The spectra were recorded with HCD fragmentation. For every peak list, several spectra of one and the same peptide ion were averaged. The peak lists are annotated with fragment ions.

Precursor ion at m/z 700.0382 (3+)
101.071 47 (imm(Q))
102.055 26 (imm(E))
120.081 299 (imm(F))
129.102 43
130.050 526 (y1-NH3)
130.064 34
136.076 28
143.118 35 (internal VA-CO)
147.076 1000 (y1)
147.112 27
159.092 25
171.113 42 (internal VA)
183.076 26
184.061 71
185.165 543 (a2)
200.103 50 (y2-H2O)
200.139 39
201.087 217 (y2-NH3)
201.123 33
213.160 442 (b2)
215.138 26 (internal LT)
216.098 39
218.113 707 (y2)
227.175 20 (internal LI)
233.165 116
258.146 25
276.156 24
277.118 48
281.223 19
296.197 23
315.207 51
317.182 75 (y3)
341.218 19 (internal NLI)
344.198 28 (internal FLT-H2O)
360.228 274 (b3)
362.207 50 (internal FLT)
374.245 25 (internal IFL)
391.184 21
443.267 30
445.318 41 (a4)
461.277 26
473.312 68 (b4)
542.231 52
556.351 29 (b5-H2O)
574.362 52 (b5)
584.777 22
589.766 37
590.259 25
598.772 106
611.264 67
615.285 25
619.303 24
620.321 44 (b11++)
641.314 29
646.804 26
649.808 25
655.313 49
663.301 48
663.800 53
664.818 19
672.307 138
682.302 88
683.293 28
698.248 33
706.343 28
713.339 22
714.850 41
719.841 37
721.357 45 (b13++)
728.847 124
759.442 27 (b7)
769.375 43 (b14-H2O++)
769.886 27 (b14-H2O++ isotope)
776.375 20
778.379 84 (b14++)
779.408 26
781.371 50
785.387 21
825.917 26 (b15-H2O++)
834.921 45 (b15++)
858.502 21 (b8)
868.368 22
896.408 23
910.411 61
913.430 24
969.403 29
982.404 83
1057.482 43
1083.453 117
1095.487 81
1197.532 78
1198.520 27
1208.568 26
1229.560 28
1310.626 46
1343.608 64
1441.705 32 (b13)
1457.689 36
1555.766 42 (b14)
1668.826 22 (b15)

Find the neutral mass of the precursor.
By the relation M = (m/z − 1.00728) × 3, M is 2097.093 Da.

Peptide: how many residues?
It contains 19 residues.

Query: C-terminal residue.
Q, that is, glutamine.

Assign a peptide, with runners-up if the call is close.
VIFLTGQVEDHMANLIVAQ (confidence 0.99)

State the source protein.
ATP-dependent Clp protease proteolytic subunit (clpP, P0A6G7), residues 42 to 60.

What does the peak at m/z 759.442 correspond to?
It is b7 at m/z 759.442: the first 7 residues (VIFLTGQ), charge 1+.

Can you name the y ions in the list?
y1, y2 and y3.